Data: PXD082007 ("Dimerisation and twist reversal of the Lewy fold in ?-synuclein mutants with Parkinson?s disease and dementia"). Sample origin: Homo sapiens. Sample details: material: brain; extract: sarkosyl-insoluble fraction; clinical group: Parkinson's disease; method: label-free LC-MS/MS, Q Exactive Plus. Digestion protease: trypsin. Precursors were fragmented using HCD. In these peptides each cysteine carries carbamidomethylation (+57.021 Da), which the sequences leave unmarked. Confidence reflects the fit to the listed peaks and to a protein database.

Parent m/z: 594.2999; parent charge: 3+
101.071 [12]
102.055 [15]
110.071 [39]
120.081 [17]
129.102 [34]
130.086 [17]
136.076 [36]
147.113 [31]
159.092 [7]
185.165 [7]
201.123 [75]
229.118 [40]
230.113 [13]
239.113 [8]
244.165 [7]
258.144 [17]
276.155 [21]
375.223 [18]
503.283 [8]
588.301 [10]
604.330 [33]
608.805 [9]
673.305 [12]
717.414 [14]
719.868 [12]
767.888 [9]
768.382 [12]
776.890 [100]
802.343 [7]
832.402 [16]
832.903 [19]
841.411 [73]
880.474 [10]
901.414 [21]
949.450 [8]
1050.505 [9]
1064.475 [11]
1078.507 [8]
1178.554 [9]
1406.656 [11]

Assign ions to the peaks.
101.071 -> immonium Q; 102.055 -> immonium E; 129.102 -> y1-H2O; 130.086 -> y1-NH3; 136.076 -> immonium Y; 147.113 -> y1; 159.092 -> immonium W; 201.123 -> a2; 229.118 -> b2; 230.113 -> internal TQ; 258.144 -> y2-H2O; 276.155 -> y2; 375.223 -> y3; 503.283 -> y4; 588.301 -> parent-H2O^3+; 604.330 -> y5; 717.414 -> y6; 719.868 -> y11^2+; 767.888 -> y12-H2O^2+; 768.382 -> b6-H2O; 776.890 -> y12^2+; 832.402 -> y13-H2O^2+; 832.903 -> y13-NH3^2+; 841.411 -> y13^2+; 880.474 -> y7; 901.414 -> b7; 1064.475 -> b8; 1406.656 -> b11

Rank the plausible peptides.
VENTRWDYLTQVEK (99%)

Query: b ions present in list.
b2, b7, b8 and b11.

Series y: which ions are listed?
y1, y2, y3, y4, y5, y6, y7, y11, y12 and y13.